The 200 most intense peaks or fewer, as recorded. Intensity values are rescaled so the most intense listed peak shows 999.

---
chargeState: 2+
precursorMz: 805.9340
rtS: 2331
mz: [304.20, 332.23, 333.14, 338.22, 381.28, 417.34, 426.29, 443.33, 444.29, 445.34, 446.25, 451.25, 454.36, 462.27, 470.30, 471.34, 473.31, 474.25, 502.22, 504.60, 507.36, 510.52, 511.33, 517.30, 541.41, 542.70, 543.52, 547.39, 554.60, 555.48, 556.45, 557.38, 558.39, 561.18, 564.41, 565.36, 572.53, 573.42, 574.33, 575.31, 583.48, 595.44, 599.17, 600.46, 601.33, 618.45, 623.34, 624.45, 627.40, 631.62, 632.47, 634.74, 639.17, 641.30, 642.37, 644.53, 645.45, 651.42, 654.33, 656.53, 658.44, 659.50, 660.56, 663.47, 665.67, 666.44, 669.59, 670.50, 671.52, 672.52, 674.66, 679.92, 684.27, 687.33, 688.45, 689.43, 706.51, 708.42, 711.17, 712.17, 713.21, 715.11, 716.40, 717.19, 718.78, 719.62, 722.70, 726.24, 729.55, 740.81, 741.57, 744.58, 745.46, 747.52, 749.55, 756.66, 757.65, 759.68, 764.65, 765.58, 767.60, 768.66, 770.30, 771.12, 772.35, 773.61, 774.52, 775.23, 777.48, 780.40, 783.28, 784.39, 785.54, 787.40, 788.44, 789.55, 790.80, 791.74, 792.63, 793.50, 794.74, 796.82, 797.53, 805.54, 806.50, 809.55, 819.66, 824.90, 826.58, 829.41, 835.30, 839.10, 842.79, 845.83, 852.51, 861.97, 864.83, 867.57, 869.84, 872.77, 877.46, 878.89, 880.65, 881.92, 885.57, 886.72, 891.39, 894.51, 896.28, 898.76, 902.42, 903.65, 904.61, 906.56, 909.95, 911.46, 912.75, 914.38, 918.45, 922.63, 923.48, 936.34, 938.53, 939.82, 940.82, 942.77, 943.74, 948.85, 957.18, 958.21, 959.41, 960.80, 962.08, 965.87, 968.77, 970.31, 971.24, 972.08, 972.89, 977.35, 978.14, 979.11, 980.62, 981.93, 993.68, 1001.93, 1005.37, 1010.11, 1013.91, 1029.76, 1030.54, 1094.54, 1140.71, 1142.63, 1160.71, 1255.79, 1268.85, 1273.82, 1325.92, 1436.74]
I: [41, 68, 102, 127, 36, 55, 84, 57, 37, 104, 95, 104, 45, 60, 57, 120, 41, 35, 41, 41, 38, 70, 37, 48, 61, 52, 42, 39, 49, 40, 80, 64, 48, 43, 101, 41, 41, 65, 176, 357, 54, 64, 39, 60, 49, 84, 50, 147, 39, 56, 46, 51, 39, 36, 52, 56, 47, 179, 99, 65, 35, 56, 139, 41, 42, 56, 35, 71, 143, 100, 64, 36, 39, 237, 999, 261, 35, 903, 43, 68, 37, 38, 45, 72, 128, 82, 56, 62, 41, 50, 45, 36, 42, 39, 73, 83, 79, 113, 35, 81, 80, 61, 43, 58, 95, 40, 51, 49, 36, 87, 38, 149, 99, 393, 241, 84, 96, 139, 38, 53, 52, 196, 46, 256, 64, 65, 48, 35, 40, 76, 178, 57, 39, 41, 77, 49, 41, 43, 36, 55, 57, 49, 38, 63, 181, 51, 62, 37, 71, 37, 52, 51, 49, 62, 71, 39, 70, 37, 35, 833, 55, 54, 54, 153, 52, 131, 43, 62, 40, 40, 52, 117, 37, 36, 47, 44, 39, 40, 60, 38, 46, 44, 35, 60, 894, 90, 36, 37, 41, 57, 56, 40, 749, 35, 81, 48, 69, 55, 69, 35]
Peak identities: 338.22: y2+ +YR; 451.25: y3+ +I; 564.41: y4+ +I; 651.42: y5+ +S; 708.42: y6+ +G; 809.55: y7+ +T; 922.63: y8+ +L; 993.68: y9+ +A; 1140.71: y10+ +F; 1268.85: y11+ +Q; 471.34: b5+; 618.45: b6+ +F; 689.43: b7+ +A; 1160.71: b12+; 1273.82: b13+ +I; 1436.74: b14+ +Y; 547.39: y4-NH3+; 784.39: b8-H2O+; 885.57: b9-H2O+; 1142.63: b12-H2O+; 443.33: a5+; 796.82: precursor-H2O++; 565.36: y4+ iso1; 886.72: b9-H2O+ iso1; 923.48: y8+ iso1
What it could be:
- IGDGQFALTGSIIYR: confident
Mods: none | Theoretical neutral mass: 1609.8464 Da | Matched intensity: 30% | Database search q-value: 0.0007 | Protein match: Large ribosomal subunit protein bL27 (rpmA, Q601F3) | Protein's organism: Mesomycoplasma hyopneumoniae | Order taken from the database: I1-G4

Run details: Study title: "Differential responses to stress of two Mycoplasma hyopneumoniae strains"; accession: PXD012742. The study covers Mesomycoplasma hyopneumoniae J and Mesomycoplasma hyopneumoniae 7448. Conditions of this sample: strain: 7448; treatment: control (no stress). Protein digestion was performed with trypsin. These are CID spectra acquired on LTQ Orbitrap Elite. Fragment masses are of low resolution, good to about 0.5 m/z.